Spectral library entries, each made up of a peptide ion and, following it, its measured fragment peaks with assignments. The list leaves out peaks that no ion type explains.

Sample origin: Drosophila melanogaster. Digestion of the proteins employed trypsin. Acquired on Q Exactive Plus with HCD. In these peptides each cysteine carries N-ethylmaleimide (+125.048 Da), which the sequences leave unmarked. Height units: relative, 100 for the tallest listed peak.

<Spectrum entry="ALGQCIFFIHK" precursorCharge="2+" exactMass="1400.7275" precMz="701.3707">
<mz_array>101.071 110.072 120.081 129.102 130.087 147.113 157.134 185.129 242.150 266.162 284.172 397.258 544.325 572.290 609.309 691.394 804.479 1032.533 1217.614</mz_array>
<intensity_array>28 35 43 94 18 29 100 41 15 15 38 14 21 13 21 27 13 38 42</intensity_array>
<ion>"Q immonium" "H immonium" "F immonium" "y1-H2O" "y1-NH3" "y1" "a2" "b2" "b3" "y2-H2O" "y2" "y3" "y4" "y8-NH3^2" "y9^2" "y5" "y6" "y7" "y9"</ion>
</Spectrum>
Confidence: secure, 99%

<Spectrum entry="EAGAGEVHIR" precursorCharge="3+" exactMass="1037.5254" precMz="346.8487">
<mz_array>84.045 86.097 102.055 110.072 173.092 175.119 183.077 186.088 213.135 262.669 288.203 318.185 355.701 391.219 419.730 425.262 524.331 653.372 710.395</mz_array>
<intensity_array>53 100 18 16 11 27 34 5 11 22 13 11 61 22 28 29 23 6 21</intensity_array>
<ion>"E-H2O immonium" "L/I immonium" "a1" "H immonium" "a2" "y1" "b2-H2O" "internal GAG" "y3^2" "y4^2" "y2" "y5-H2O^2" "y6^2" "y7^2" "y8^2" "y3" "y4" "y5" "y6"</ion>
</Spectrum>
Confidence: secure, 99%

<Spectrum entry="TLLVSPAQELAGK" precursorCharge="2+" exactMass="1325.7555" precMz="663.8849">
<mz_array>101.071 147.113 185.092 185.165 187.108 187.144 199.181 204.135 213.160 215.139 227.176 275.172 297.156 300.192 310.212 328.223 388.256 399.297 407.228 409.281 426.198 427.292 450.743 486.329 496.315 514.326 517.298 539.284 547.815 556.820 645.357 716.395 796.417 813.447 882.461 900.479 999.547 1112.632</mz_array>
<intensity_array>3 2 2 17 3 72 3 5 11 100 4 3 2 6 3 53 4 4 10 2 4 7 10 2 2 3 5 2 3 3 2 3 3 51 5 77 44 30</intensity_array>
<ion>"Q immonium" "y1" "internal SP" "internal LV-CO" "y2-NH3" "a2" "internal LL-CO" "y2" "internal LV" "b2" "internal LL" "y3" "internal PAQ" "internal LVS" "b3-H2O" "b3" "y4" "a4" "y8^2" "b4-H2O" "internal PAQE" "b4" "y9^2" "a5" "b5-H2O" "b5" "y5" "internal PAQEL" "y11-H2O^2" "y11^2" "y6" "y7" "y8-NH3" "y8" "y9-H2O" "y9" "y10" "y11"</ion>
</Spectrum>
Confidence: secure, 99%